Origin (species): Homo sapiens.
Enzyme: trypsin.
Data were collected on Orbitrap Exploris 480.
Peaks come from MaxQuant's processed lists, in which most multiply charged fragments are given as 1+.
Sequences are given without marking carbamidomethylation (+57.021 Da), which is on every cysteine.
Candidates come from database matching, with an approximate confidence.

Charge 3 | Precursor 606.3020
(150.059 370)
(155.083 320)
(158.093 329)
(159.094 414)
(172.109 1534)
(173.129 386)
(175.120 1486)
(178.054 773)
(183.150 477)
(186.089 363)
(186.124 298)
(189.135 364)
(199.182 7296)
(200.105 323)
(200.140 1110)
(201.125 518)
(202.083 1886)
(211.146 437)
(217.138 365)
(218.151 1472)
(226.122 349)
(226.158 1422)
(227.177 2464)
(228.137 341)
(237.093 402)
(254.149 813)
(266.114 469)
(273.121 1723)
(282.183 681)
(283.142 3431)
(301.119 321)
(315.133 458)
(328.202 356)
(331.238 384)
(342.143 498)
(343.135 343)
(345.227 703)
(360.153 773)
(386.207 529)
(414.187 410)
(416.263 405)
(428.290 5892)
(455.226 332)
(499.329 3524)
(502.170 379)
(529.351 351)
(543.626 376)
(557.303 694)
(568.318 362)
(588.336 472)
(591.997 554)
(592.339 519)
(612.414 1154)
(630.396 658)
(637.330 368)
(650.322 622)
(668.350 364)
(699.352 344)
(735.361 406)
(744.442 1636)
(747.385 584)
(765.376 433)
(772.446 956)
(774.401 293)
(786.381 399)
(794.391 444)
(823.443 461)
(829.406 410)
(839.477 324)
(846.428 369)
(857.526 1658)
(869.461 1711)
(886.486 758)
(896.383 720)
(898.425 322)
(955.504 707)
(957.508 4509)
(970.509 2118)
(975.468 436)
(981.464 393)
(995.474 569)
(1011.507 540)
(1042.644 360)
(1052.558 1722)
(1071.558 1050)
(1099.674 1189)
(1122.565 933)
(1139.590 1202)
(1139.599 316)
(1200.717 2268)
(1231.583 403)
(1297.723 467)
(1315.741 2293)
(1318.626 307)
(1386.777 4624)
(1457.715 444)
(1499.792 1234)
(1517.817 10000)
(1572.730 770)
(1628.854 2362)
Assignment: IISNASCTTN(-17.03)CLAPLAK (0.70); or something unlisted (0.30)
Observed mass: 1815.884 Da
Fragment matches:
mz,ion
218.151,y(2)
331.238,y(3)
428.290,y(4)
499.329,y(5)
612.414,y(6)
772.446,y(7)
869.461,y(8)
970.509,y(9)
1071.558,y(10)
1231.583,y(11)
1318.626,y(12)
227.177,b(2)
200.140,y(2)-H2O
201.125,y(2)-NH3
1572.730,y(15)-H2O
568.318,b(6)-H2O
199.182,a(2)
273.121,int. SNA
282.183,int. LAP
360.153,int. SNAS
386.207,int. ISNA